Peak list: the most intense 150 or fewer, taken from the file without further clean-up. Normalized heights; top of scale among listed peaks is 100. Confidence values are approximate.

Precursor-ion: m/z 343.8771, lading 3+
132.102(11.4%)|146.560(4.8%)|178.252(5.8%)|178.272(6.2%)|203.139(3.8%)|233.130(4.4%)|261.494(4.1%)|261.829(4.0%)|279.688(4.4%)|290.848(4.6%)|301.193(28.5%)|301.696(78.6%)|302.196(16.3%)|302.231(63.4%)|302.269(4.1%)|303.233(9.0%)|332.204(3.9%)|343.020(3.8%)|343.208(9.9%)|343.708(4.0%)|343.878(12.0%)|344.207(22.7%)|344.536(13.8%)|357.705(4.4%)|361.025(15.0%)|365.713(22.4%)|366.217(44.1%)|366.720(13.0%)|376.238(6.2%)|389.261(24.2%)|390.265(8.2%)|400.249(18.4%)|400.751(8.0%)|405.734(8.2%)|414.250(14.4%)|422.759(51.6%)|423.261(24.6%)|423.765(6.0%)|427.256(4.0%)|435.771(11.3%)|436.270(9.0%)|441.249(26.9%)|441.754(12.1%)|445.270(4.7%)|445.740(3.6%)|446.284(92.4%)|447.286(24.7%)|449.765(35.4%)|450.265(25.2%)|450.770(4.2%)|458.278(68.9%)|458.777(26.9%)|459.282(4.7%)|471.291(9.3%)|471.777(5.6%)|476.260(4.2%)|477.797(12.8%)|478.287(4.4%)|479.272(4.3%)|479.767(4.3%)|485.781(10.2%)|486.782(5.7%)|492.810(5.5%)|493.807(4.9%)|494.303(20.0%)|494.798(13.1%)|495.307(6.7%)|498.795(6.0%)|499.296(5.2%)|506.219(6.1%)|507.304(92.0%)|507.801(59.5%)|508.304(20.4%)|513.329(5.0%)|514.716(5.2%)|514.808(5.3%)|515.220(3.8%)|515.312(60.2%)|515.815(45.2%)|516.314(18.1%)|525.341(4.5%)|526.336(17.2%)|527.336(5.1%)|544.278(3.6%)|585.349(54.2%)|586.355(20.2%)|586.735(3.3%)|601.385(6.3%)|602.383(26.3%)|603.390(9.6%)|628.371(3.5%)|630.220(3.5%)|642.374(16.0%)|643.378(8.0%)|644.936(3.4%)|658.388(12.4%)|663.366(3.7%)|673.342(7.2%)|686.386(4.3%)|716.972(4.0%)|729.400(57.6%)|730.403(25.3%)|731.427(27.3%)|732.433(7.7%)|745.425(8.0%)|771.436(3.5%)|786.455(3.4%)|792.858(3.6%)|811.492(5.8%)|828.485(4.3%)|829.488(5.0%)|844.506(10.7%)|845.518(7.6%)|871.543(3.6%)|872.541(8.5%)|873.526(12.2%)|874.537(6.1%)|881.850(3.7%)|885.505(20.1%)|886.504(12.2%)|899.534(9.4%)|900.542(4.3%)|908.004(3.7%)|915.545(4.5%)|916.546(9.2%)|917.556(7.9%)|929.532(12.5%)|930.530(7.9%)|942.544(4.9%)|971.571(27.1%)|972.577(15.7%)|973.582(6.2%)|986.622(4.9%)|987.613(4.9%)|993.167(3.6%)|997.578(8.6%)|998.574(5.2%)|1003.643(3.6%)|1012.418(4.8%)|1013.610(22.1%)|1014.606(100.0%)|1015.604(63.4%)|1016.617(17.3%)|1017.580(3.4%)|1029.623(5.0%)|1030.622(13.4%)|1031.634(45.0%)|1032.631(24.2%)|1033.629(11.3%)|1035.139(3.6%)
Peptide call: KRSGREIAL [99%]
Modifications: none; Calculated monoisotopic mass: 1028.6091 Da; Error: +0.4 ppm; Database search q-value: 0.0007; Organism: Homo sapiens
Labelled peaks:
132.102: y1
203.139: y2
445.270: y4
658.388: y6
745.425: y7
642.374: z6
729.400: z7
885.505: z8
357.705: b6^2
414.250: b7^2
449.765: b8^2
302.231: c2
389.261: c3
446.284: c4
602.383: c5
301.696: c5^2
731.427: c6
366.217: c6^2
844.506: c7
422.759: c7^2
915.545: c8
458.278: c8^2
427.256: y4-H2O
586.355: z5+H
643.378: z6+H
886.504: z8+H
405.734: b7-NH3^2
441.249: b8-NH3^2
343.878: p^3
515.312: p^2
1029.623: p
302.196: c5^2+i
303.233: c2+i
366.720: c6^2+i
390.265: c3+i
423.261: c7^2+i
423.765: c7^2+2i
441.754: b8-NH3^2+i
447.286: c4+i
450.265: b8^2+i
450.770: b8^2+2i
458.777: c8^2+i
459.282: c8^2+2i
515.815: p^2+i
516.314: p^2+2i
603.390: c5+i
730.403: z7+i
732.433: c6+i

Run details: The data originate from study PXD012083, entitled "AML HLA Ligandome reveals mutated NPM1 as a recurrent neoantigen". Organism: Homo sapiens. Cell lysis, HLA class I capture with W6/32 or HLA-DR capture with L243 on Protein A Sepharose, acetic acid elution, MWCO filtration, C18 StageTip desalting; nanoLC-MS/MS on in-house C18 columns, Orbitrap Elite (patients) or Fusion Lumos (cell lines). Sample conditions: clinical group: acute myeloid leukemia; extract: HLA-bound peptides (immunoprecipitation). The spectra come from peptides that were not subjected to protease digestion. Frag. method: EThcD.